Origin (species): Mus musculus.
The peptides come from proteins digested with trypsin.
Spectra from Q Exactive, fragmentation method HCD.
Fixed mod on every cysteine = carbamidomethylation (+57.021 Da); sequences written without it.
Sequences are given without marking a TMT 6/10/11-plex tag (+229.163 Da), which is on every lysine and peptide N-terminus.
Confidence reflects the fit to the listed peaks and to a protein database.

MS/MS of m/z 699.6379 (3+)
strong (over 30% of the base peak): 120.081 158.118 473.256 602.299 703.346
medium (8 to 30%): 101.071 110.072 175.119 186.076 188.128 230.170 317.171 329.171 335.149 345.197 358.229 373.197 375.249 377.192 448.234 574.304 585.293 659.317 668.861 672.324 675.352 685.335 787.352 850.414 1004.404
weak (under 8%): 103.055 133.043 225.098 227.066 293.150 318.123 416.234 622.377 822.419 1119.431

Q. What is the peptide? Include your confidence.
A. QDETFQDGCDSHLCR
Estimated confidence: 99%
Runners-up: none

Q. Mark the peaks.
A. imm Q at 101.071; imm H at 110.072; imm F at 120.081; imm C(cam) at 133.043; y1 at 175.119; int. SH at 225.098; tag ion at 230.170; y4++ at 293.150; y2-NH3 at 318.123; y2 at 335.149; b1 at 358.229; y3 at 448.234; b2 at 473.256; a3 at 574.304; y4 at 585.293; b3 at 602.299; y5 at 672.324; a4 at 675.352; b4-H2O at 685.335; b4 at 703.346; y6 at 787.352; a5 at 822.419; b5 at 850.414; y8 at 1004.404; y9 at 1119.431